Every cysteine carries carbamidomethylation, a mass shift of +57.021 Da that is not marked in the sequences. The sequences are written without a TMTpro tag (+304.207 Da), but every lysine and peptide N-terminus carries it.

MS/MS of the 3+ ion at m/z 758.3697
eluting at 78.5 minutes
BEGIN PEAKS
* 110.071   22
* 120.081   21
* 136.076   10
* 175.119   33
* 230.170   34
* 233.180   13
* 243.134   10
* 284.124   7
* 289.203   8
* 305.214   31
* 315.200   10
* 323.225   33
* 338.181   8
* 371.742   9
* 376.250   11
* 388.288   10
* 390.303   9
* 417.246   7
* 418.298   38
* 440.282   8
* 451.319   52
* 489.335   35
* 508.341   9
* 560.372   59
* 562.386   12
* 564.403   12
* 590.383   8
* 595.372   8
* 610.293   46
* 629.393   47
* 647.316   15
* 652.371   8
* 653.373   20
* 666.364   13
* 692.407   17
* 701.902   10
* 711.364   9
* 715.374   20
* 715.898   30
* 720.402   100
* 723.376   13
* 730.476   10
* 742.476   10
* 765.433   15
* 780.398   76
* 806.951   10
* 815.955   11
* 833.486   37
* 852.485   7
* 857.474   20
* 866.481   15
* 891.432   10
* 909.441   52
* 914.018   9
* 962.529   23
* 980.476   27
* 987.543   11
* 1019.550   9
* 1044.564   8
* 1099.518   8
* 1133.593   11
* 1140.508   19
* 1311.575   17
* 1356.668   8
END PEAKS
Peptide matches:
1) LAACLEGNCAEGLGTNYR (99%)
Modified residues: only the fixed ones; Elemental formula: C88[13C]7H154N26[15N]2O32S2; Precursor mass error: -1.2 ppm; Backbone bonds with an ion: 15 of 17; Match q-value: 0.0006; Taxon: Homo sapiens; Precursor neutral mass: 2272.087 Da; Order not fixed by the main ion series: G14-N16
Annotation: 175.119 y1 | 338.181 y2 | 610.293 y5 | 723.376 y6 | 780.398 y7 | 909.441 y8 | 980.476 y9 | 1140.508 y10 | 1311.575 y12 | 418.298 b1 | 489.335 b2 | 560.372 b3 | 720.402 b4 | 833.486 b5 | 962.529 b6 | 1019.550 b7 | 1133.593 b8 | 891.432 y8-H2O | 390.303 a1 | 692.407 a4 | 243.134 int LE | 136.076 imm. Y | 305.214 intact tag

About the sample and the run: This one is from Homo sapiens. The proteins were cleaved with trypsin. Fragmentation: HCD; instrument: Orbitrap Exploris 480.